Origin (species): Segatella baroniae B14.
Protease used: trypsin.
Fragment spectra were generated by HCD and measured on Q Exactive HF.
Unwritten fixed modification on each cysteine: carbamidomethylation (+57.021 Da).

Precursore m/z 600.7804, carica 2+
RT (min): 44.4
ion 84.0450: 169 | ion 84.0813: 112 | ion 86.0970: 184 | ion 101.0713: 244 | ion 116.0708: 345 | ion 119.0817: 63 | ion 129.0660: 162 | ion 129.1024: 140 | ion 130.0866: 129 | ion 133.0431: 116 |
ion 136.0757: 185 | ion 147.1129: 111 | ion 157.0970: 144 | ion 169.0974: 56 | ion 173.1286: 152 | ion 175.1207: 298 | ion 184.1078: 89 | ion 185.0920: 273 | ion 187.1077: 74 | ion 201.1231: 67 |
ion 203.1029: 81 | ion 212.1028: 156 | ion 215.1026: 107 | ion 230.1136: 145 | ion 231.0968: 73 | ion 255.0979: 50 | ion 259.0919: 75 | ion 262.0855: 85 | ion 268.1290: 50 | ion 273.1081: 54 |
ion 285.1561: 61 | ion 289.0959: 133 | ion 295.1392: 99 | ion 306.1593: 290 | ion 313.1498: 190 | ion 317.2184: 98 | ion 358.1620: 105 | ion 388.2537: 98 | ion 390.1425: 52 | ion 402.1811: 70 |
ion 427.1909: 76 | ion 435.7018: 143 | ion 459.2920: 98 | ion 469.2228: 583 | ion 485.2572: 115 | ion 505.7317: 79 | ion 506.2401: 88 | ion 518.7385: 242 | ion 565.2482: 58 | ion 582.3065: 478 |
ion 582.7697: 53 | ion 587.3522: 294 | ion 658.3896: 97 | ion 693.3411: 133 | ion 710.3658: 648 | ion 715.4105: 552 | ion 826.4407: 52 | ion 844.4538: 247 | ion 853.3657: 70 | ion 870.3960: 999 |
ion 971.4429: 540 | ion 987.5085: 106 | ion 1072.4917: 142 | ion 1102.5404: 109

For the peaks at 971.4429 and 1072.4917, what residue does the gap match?
The two peaks differ by 101.0488; this matches threonine (T), residue mass 101.0477.

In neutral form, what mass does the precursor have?
1199.546 Da, obtained as 2 × (m/z − 1.00728).

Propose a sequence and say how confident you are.
GATTCQLYMR, probability 0.99

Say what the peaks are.
Imm-Q-NH3 (84.0450) | Imm-L/I (86.0970) | a(2)+ (101.0713) | b(2)+ (129.0660) | Imm-C(cam) (133.0431) | Imm-Y (136.0757) | y(1)+ (175.1207) | int(TT-H2O) (185.0920) | int(TT) (203.1029) | b(3)-H2O+ (212.1028) | b(3)+ (230.1136) | int(TC) (262.0855) | int(CQ) (289.0959) | y(2)+ (306.1593) | b(4)-H2O+ (313.1498) | int(TCQ) (390.1425) | int(CQL) (402.1811) | y(6)-NH3++ (427.1909) | y(6)++ (435.7018) | y(3)+ (469.2228) | int(CQLY) (565.2482) | y(4)+ (582.3065) | y(5)-NH3+ (693.3411) | y(5)+ (710.3658) | y(6)-NH3+ (853.3657) | y(6)+ (870.3960) | y(7)+ (971.4429) | y(8)+ (1072.4917)

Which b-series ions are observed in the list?
b2 and b3.

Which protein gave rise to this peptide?
Fumarate reductase, iron-sulfur protein (frdB, D8DXM5), residues 85 to 94.